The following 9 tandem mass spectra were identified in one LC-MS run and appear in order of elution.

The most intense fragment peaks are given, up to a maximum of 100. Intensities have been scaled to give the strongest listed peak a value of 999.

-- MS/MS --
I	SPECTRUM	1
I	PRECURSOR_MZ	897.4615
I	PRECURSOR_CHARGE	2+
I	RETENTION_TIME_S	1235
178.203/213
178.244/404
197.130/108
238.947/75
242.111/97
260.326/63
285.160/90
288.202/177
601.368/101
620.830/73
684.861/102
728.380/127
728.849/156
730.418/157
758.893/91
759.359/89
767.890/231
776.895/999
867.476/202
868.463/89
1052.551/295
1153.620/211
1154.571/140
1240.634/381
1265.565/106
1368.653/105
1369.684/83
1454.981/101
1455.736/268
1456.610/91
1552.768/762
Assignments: VP internal (197.130); y2 (288.202); y5 (601.368); y6 (730.418); y15-H2O^2+ (767.890); y15^2+ (776.895); y7 (867.476); y9 (1052.551); y11 (1240.634); y14 (1455.736); y15 (1552.768)
Best match: AAVPSGASTGQHEALELR
Confidence in the match: 0.90
Theoretical neutral mass: 1792.9068 Da
Cleavages seen: 8 of 17
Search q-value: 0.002

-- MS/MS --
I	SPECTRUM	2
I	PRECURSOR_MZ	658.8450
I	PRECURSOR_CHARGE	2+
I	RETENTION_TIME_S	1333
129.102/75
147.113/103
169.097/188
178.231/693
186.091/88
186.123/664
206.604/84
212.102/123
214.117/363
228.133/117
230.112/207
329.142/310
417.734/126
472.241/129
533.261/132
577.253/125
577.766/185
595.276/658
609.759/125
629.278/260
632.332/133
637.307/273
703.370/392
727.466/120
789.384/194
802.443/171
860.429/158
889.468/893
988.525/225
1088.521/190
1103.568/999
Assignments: a2 (186.123); QT-H2O internal (212.102); b2 (214.117); VQ internal (228.133); QT internal (230.112); b3 (329.142); y4 (533.261); y5 (632.332); y6 (703.370); y7 (802.443); y8 (889.468); y9 (988.525); y10 (1103.568)
Best match: NVDVSVAVQTER
Confidence in the match: 0.99
Theoretical neutral mass: 1315.6732 Da
Cleavages seen: 7 of 11
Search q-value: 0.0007

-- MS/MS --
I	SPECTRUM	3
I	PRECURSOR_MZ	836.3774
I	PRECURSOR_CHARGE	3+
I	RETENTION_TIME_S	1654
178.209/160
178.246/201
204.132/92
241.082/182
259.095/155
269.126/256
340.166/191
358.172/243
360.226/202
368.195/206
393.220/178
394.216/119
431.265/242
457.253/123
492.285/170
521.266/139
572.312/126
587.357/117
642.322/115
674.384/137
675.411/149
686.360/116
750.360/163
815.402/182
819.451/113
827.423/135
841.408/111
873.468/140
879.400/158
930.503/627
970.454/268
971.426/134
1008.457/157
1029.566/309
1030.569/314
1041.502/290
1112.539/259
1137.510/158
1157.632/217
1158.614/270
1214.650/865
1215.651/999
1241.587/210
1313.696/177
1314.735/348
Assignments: y3 (393.220); y4 (492.285); y6 (750.360); b8 (841.408); y7 (879.400); b9 (970.454); y8 (1008.457); b10 (1041.502); b11 (1112.539); y9 (1137.510); b12 (1241.587)
Best match: SPVVHGTYEAAEEEEEEEVM[Oxidation]VK
Confidence in the match: 0.99
Theoretical neutral mass: 2506.1057 Da
Cleavages seen: 11 of 21
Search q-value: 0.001

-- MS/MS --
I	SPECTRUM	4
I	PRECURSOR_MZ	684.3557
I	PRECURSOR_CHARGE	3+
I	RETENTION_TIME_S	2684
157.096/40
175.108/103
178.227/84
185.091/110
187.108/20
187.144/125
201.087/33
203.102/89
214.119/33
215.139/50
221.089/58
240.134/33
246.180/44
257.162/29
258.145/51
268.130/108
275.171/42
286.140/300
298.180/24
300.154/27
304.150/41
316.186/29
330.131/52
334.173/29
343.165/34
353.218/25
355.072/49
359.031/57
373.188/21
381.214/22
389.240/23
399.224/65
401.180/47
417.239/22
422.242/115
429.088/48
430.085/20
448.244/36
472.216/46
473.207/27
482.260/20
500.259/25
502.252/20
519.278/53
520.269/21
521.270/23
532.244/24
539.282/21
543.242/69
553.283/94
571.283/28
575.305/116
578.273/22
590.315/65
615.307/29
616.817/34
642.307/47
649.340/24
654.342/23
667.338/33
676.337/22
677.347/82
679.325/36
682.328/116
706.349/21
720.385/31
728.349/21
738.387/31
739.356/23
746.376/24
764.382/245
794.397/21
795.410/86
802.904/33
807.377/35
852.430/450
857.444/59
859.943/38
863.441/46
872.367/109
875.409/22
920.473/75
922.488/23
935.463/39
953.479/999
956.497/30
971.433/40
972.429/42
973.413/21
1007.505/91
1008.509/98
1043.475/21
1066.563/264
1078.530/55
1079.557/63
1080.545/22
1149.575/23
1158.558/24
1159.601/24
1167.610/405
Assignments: b2 (221.089); y2-H2O (257.162); y2-NH3 (258.145); y2 (275.171); b3 (334.173); b6-H2O (615.307); y6 (649.340); y7 (720.385); y14^2+ (738.387); y15-NH3^2+ (794.397); b15^2+ (802.904); y8 (857.444); y9 (956.497)
Best match: YGILEGLM[Oxidation]TTVHATTATQK
Confidence in the match: 0.90
Theoretical neutral mass: 2050.0405 Da
Cleavages seen: 9 of 18
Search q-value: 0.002

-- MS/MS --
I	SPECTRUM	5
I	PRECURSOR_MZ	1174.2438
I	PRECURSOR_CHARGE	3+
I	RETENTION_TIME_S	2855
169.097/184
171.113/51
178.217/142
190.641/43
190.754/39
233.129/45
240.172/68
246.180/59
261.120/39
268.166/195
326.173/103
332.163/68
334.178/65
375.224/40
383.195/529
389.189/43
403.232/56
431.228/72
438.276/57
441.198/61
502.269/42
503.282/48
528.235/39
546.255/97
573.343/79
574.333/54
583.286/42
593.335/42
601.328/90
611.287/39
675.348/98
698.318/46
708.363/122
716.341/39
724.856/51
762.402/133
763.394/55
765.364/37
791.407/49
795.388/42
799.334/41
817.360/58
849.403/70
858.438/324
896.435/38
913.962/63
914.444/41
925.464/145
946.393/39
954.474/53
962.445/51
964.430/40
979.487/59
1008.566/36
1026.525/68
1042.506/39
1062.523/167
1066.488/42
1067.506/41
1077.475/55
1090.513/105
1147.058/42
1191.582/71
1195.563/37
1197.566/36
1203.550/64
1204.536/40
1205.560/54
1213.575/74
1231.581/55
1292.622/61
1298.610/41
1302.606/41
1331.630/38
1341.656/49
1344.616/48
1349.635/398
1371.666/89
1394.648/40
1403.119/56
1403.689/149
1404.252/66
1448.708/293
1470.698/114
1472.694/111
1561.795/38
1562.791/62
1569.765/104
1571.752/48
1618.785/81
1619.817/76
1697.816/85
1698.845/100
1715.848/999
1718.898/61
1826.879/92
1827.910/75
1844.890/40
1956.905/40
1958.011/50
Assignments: PA internal (169.097); b2 (171.113); y2 (246.180); PAV internal (268.166); DPL internal (326.173); YPA internal (332.163); b3 (334.178); y3 (375.224); PAVD internal (383.195); M[Oxidation]LQ internal (389.189); a4 (403.232); b4 (431.228); DPLD internal (441.198); b5 (502.269); y4 (503.282); a6 (573.343); b6 (601.328); y13-NH3^2+ (716.341); y13^2+ (724.856); y7 (762.402); b8-H2O (795.388); y16^2+ (858.438); y17-NH3^2+ (913.962); y8 (925.464); y9 (1062.523); y10 (1191.582); y23-H2O^2+ (1231.581); y11 (1292.622); b25^2+ (1298.610); y12-H2O (1331.630); y12 (1349.635); b26-NH3^2+ (1371.666); y26-NH3^2+ (1394.648); y13 (1448.708); y14 (1561.795); y14 13C (1562.791); y15 (1618.785); y16-H2O (1697.816); y16-NH3 (1698.845); y16 (1715.848); y17-NH3 (1826.879)
Best match: GIYPAVDPLDSTSTM[Oxidation]LQPGIVGTEHYSTAQEVK
Confidence in the match: 0.99
Theoretical neutral mass: 3519.7079 Da
Cleavages seen: 18 of 32
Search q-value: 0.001

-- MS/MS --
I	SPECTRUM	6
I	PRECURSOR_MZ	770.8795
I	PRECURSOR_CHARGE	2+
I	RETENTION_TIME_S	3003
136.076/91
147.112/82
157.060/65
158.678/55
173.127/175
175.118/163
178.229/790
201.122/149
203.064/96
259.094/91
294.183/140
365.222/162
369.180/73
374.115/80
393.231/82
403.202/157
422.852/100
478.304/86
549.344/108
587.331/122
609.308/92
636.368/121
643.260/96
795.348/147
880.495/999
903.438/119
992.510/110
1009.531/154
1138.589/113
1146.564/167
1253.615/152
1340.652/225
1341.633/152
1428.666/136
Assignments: y1 (147.112); a2 (173.127); b2 (201.122); EE internal (259.094); y2 (294.183); y3 (365.222); PFSA internal (403.202); y4 (478.304); y5 (549.344); y6 (636.368); b6-H2O (643.260); y8 (880.495); y9-NH3 (992.510); y9 (1009.531); y10 (1138.589); y11 (1253.615); y12 (1340.652)
Best match: LSSDEEPFSALAFK
Confidence in the match: 0.99
Theoretical neutral mass: 1539.7457 Da
Cleavages seen: 11 of 13
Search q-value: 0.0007

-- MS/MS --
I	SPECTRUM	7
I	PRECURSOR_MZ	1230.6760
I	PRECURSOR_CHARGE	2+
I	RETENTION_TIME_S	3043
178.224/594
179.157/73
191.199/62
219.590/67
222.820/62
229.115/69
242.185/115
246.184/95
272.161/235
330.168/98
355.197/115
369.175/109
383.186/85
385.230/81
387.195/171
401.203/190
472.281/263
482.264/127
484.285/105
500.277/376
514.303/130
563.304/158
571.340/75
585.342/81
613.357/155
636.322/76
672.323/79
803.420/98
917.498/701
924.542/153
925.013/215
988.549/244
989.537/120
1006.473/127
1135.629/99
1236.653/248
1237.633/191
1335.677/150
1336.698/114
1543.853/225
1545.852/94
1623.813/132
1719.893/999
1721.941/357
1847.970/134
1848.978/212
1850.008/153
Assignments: b2 (229.115); IK internal (242.185); y2 (246.184); TGL internal (272.161); b3 (330.168); PSGL internal (355.197); b4-H2O (369.175); b4 (387.195); ETGL internal (401.203); a5 (472.281); b5-H2O (482.264); b5 (500.277); y5 (563.304); b6 (613.357); y8-NH3 (803.420); y9 (917.498); y10 (988.549); y12 (1236.653); b15 (1543.853); y17 (1719.893); y18 (1847.970); y18 13C (1848.978)
Best match: VETGLIKPGMVVTFAPSGLSTEVK
Confidence in the match: 0.90
Theoretical neutral mass: 2459.3345 Da
Cleavages seen: 11 of 23
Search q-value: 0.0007

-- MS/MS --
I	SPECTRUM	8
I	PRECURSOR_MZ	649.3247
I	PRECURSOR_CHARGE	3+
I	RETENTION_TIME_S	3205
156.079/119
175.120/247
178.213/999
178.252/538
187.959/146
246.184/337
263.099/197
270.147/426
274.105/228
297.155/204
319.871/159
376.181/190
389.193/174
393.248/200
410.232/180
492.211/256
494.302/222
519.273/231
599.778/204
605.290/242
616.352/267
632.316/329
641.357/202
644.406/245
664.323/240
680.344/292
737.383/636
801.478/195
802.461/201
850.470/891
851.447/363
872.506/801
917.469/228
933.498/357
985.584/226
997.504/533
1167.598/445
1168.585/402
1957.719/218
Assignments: y2 (246.184); b3-H2O (270.147); DAS internal (274.105); y3 (393.248); NETF internal (492.211); y4 (494.302); y6 (737.383); y7 (850.470); y8 (997.504); y10 (1167.598)
Best match: SSIFDASAGIM[Oxidation]LNETFVK
Confidence in the match: 0.90
Theoretical neutral mass: 1944.9503 Da
Cleavages seen: 7 of 17
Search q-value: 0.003

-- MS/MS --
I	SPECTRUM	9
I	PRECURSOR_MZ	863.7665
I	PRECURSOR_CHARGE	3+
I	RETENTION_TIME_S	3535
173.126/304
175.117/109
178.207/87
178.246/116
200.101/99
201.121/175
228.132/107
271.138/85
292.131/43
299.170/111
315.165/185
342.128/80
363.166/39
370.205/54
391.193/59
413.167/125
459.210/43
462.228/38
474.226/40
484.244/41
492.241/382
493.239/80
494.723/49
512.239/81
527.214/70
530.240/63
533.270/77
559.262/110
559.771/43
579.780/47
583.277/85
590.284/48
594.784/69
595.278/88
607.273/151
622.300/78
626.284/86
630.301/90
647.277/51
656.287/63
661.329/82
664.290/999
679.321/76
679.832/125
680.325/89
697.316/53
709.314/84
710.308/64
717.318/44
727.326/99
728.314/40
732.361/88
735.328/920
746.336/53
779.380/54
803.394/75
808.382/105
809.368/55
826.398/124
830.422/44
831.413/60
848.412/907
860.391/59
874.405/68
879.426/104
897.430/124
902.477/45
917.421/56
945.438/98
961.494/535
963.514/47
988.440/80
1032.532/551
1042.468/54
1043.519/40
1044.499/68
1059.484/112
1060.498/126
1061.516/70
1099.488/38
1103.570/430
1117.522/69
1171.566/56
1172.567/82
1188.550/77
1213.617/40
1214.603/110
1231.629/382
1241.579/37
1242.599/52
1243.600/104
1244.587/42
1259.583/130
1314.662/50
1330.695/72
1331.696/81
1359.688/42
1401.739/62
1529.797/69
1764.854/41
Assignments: a2 (173.126); y1 (175.117); b2 (201.121); QAA internal (271.138); AYG internal (292.131); AVQ internal (299.170); b3 (315.165); PDE internal (342.128); AYGA internal (363.166); y3 (391.193); PDEA internal (413.167); y4-H2O (474.226); y4 (492.241); y5 (607.273); b6 (656.287); y6 (664.290); b7-H2O (709.314); b7-NH3 (710.308); y7-H2O (717.318); b7 (727.326); y7 (735.328); b8-H2O (808.382); b8-NH3 (809.368); b8 (826.398); y8 (848.412); b9-H2O (879.426); b9 (897.430); y9 (961.494); y10 (1032.532); b10 (1060.498); y11 (1103.570); b11 (1117.522); b12 (1188.550); y12-H2O (1213.617); y12-NH3 (1214.603); y12 (1231.629); b13-H2O (1241.579); b13 (1259.583); y13 (1330.695); y13 13C (1331.696); y14 (1401.739); y16 (1529.797)
Best match: SINPDEAVAYGAAVQAAILAGDTSER
Confidence in the match: 0.99
Theoretical neutral mass: 2588.2718 Da
Cleavages seen: 21 of 25
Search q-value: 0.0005

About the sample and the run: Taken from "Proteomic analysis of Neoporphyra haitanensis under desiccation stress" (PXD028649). The sample was taken from Pyropia haitanensis. Freeze-dried thalli lysed in SDT buffer, acetone-precipitated, trypsin-digested, desalted; peptides fractionated and analysed by nano-LC (Easy-nLC 1200, PepMap C18) MS/MS on an Orbitrap Fusion Lumos; label-free quantification. Experimental condition: material: thalli; treatment: desiccation to 5% relative water content. Peptides were produced with trypsin as the protease. How were the spectra acquired? On Orbitrap Fusion Lumos, using HCD.